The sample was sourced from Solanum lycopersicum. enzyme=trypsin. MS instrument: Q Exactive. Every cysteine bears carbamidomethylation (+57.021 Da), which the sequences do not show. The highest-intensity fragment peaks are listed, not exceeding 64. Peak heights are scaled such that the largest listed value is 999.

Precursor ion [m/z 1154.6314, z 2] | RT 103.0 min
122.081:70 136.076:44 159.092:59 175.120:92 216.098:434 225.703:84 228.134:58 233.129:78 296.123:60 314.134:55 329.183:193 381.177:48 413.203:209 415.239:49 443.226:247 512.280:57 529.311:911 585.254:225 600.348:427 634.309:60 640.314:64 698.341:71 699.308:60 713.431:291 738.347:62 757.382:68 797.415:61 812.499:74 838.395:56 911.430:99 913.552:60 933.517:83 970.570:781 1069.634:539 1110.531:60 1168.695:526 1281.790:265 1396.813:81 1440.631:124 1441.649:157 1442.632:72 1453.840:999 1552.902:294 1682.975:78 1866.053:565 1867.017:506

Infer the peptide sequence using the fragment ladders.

Taking the precursor at m/z 1154.6314 with its charge of 2+, we get a neutral mass of 2307.248 Da.

Here is the y series, read from the C-terminus and starting from water plus a proton (19.018):
y1 175.120: +156.102 = R
y 529.311: +354.191 = an unassigned stretch
y 600.348: +71.037 = A
y 713.431: +113.083 = L/I
y 812.499: +99.068 = V
y 913.552: +101.053 = T
y 970.570: +57.018 = G
y 1069.634: +99.064 = V
y 1168.695: +99.061 = V
y 1281.790: +113.095 = L/I
y 1396.813: +115.023 = D
y 1453.840: +57.027 = G
y 1552.902: +99.062 = V
Between the last y ion and the whole peptide (MH+): 755.35 = an unassigned stretch

Starting from a proton (1.007), the b series reads from the N-terminus:
b2 216.098: +215.091 = possibly N + T, or Q + S (order not shown)
b3 329.183: +113.085 = L/I
b4 443.226: +114.043 = N

The complement of y 1552.902 lies 313.13 from b 443.226: an unassigned stretch

That gives (215.091 Da)LN(313.13 Da)VGDLVVGTVLA(354.191 Da)R; these steps do not settle the rest. Each L may be isoleucine.

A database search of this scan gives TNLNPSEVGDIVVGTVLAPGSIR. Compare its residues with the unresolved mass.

TN accounts for the 215.091 gap (calc. 215.091).
PSE accounts for the 313.13 gap (calc. 313.127).
PGSI accounts for the 354.191 gap (calc. 354.190).
Whole peptide: calculated 2307.243 Da, measured 2307.248.

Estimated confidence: 99%
Assignments: {"y15": 1453.840, "y5": 529.311, "y10": 970.570, "y19": 1866.053, "y11": 1069.634, "y12": 1168.695, "b2": 216.098, "y6": 600.348, "y16": 1552.902, "y7": 713.431, "y13": 1281.790, "b4": 443.226, "internal-PSEVGD": 585.254, "internal-PSEV": 413.203, "b3": 329.183, "y1": 175.120, "y19²⁺": 933.517, "y14": 1396.813, "y8": 812.499, "b7-H2O": 738.347, "y9": 913.552, "internal-PSE-H2O": 296.123, "internal-NL": 228.134, "y5-NH3": 512.280, "b8-NH3": 838.395, "internal-PSE": 314.134}